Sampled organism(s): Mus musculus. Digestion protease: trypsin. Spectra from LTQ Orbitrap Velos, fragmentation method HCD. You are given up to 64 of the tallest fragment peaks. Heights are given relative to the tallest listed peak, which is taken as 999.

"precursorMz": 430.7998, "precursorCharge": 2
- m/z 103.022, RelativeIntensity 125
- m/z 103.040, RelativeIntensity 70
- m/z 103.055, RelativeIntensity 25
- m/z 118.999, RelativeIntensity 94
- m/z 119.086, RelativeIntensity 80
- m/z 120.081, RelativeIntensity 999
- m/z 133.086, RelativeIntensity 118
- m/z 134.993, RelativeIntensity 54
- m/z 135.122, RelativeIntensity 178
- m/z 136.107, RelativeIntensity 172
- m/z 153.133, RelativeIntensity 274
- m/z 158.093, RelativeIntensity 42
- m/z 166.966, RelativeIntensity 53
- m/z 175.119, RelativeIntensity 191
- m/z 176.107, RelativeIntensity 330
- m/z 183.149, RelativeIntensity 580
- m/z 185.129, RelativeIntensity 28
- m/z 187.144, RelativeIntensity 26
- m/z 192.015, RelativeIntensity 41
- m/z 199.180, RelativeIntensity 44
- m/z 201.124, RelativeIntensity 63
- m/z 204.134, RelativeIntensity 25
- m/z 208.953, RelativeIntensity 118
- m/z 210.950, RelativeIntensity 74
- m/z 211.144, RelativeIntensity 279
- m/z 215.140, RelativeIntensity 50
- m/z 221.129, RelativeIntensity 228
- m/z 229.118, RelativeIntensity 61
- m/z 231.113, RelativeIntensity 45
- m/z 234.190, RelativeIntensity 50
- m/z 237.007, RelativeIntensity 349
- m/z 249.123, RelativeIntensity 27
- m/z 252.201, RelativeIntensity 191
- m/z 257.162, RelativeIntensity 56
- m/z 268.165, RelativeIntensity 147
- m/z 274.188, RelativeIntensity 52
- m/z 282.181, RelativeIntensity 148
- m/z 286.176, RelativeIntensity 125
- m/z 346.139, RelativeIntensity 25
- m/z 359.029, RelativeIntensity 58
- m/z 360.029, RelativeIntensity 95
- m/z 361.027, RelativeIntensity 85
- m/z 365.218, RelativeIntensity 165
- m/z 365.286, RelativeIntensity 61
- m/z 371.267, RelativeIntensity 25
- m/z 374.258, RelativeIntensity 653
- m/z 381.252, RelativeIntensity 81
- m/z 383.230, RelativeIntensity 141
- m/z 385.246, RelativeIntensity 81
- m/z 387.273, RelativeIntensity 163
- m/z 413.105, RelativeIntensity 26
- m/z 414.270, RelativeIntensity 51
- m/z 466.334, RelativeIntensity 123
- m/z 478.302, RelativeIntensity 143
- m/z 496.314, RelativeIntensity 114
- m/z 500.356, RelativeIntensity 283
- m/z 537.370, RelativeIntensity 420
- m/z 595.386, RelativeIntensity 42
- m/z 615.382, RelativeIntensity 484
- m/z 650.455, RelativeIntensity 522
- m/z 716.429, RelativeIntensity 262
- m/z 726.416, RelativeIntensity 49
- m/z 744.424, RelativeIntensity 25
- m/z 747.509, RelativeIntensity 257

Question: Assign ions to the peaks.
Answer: 153.133 -> y1 +K(+6.02); 252.201 -> y2 +V; 365.286 -> y3 +I; 466.334 -> y4 +T; 537.370 -> y5 +A; 650.455 -> y6 +L; 747.509 -> y7 +P; 374.258 -> y7++; 211.144 -> b2 +LP; 496.314 -> b5 +LAT; 135.122 -> y1-H2O; 136.107 -> y1-NH3; 234.190 -> y2-H2O; 478.302 -> b5-H2O; 183.149 -> a2; 268.165 -> LAT-H2O internal; 282.181 -> PLA internal; 286.176 -> LAT internal; 383.230 -> PLAT internal; 385.246 -> ATIV internal; 595.386 -> PLATIV internal

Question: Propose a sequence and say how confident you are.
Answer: LPLATIVK(+6.02) 0.99

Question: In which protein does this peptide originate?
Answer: Metastasis-associated protein MTA2 (Mta2, Q9R190), residues 515 to 522.